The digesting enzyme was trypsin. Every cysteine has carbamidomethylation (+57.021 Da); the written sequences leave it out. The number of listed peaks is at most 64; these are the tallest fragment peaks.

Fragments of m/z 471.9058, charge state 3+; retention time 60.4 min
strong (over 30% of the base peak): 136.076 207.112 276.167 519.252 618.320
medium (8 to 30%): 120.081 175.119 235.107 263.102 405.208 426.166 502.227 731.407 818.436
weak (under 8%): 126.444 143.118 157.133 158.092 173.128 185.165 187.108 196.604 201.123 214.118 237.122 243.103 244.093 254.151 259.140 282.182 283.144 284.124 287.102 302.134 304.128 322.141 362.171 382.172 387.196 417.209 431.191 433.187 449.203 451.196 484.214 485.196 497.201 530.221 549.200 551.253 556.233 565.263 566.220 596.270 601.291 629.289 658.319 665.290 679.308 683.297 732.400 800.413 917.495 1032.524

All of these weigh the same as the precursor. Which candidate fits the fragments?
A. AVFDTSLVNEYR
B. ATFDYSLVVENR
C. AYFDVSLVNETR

Answer: C, AYFDVSLVNETR. Per candidate, the matched b and y ions number 1 for A, 2 for B and 14 for C.

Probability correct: 0.99
Ion assignments: 120.081 = imm. F, 136.076 = imm. Y, 158.092 = y1-NH3, 173.128 = SL-CO internal, 175.119 = y1, 187.108 = VS internal, 201.123 = SL internal, 207.112 = a2, 214.118 = VN internal, 235.107 = b2, 244.093 = NE internal, 259.140 = y2-NH3, 263.102 = FD internal, 276.167 = y2, 284.124 = DVS-H2O internal, 302.134 = DVS internal, 362.171 = FDV internal, 382.172 = b3, 387.196 = y3-H2O, 405.208 = y3, 426.166 = YFD internal, 449.203 = FDVS internal, 497.201 = b4, 502.227 = y4-NH3, 519.252 = y4, 596.270 = b5, 601.291 = y5-NH3, 618.320 = y5, 665.290 = b6-H2O, 683.297 = b6, 731.407 = y6, 818.436 = y7, 917.495 = y8, 1032.524 = y9